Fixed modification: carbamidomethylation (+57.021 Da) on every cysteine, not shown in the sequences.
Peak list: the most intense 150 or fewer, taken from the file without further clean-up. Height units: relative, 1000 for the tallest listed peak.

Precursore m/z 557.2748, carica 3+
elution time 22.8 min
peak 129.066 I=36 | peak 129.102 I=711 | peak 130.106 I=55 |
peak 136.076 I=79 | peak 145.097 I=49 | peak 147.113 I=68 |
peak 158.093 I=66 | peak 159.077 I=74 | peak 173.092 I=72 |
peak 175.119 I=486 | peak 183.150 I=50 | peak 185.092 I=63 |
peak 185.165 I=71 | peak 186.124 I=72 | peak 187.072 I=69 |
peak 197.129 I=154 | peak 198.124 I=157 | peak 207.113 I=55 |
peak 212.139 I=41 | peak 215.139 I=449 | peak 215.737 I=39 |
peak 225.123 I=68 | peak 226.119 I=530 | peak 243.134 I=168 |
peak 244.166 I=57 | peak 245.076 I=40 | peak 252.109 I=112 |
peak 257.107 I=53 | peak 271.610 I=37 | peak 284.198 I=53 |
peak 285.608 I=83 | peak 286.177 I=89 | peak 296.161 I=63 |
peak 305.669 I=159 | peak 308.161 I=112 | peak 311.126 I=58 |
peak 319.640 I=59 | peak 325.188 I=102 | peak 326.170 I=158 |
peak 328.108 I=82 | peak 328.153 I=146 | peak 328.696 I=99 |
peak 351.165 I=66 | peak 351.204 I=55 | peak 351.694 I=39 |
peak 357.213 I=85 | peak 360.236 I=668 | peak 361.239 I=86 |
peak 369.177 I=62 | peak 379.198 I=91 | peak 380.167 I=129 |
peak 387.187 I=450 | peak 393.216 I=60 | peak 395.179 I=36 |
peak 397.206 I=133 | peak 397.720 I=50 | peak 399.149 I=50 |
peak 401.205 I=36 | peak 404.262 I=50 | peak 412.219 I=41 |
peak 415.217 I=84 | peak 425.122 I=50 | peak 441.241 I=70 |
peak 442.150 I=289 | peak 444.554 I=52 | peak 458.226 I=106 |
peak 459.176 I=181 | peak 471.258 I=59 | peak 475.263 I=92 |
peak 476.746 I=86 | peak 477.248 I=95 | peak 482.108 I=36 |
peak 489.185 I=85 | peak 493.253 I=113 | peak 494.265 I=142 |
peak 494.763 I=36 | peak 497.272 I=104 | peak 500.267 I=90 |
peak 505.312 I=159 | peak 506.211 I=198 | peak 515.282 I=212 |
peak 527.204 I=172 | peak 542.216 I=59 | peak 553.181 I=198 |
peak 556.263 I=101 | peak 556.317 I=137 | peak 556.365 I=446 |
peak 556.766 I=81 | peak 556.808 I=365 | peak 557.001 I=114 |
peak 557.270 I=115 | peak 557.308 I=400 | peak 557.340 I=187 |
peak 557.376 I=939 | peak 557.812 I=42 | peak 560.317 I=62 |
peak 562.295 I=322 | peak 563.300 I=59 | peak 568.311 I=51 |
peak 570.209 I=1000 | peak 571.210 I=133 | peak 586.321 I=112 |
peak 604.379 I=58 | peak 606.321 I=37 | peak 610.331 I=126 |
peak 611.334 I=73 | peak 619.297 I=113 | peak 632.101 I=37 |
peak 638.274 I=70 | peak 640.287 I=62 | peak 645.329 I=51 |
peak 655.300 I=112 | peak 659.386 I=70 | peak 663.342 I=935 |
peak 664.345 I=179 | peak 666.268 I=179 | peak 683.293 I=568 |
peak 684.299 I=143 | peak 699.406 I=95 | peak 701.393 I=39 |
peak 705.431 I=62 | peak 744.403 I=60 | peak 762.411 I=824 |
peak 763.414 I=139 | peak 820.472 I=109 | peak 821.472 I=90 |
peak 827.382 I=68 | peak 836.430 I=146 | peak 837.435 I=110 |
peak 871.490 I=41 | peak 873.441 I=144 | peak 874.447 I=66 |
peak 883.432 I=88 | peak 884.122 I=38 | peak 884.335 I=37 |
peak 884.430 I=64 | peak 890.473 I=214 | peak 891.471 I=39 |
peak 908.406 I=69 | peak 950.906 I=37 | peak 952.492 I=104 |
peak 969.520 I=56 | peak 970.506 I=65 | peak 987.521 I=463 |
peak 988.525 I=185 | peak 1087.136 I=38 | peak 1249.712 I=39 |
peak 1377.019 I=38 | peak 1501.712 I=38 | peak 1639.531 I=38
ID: [Carbamyl]-M[Oxidation]HNQIPQVTSDGKR (99%)
Molecular formula: C67H112N24O24S
Theoretical neutral mass: 1668.8002 Da
Precursor mass error: +1.4 ppm
Backbone bonds with an ion: 11 of 13
Protein match: ATP-dependent RNA helicase DDX1 (DDX1, Q92499)
Protein positions: 387-400
Organism: Homo sapiens
Observed mass: 1668.803 Da
What each peak is: 158.093 y(1)-17, 175.119 y(1), 186.124 internal GK, 198.124 internal PQ-28, 226.119 internal PQ, 252.109 internal HN, 285.608 b(4)(2+), 325.188 internal PQV, 328.108 b(2), 360.236 y(3), 361.239 y(3) isotope, 380.167 internal HNQ, 425.122 b(3)-17, 442.150 b(3), 475.263 y(4), 493.253 internal HNQI, 494.265 y(9)(2+), 494.763 y(9)(2+) isotope, 506.211 b(4)-64, 542.216 a(4), 553.181 b(4)-17, 557.270 parent(3+), 562.295 y(5), 563.300 y(5) isotope, 570.209 b(4), 571.210 b(4) isotope, 606.321 y(11)-17(2+), 619.297 b(5)-64, 645.329 y(6)-18, 655.300 a(5), 663.342 y(6), 664.345 y(6) isotope, 666.268 b(5)-17, 683.293 b(5), 684.299 b(5) isotope, 744.403 y(7)-18, 762.411 y(7), 763.414 y(7) isotope, 873.441 y(8)-17, 874.447 y(8)-17 isotope, 890.473 y(8), 891.471 y(8) isotope, 908.406 b(7), 969.520 y(9)-18, 987.521 y(9), 988.525 y(9) isotope

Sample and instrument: Biological source: Homo sapiens. Sample details: clinical group: histologically normal; time: fetal; material: ovary; extract: basic reversed-phase peptide fractionation; method: basic reversed-phase fractionation, LTQ Orbitrap Elite; fraction: 04. Proteins were cut into peptides with trypsin. Spectra were acquired by HCD fragmentation.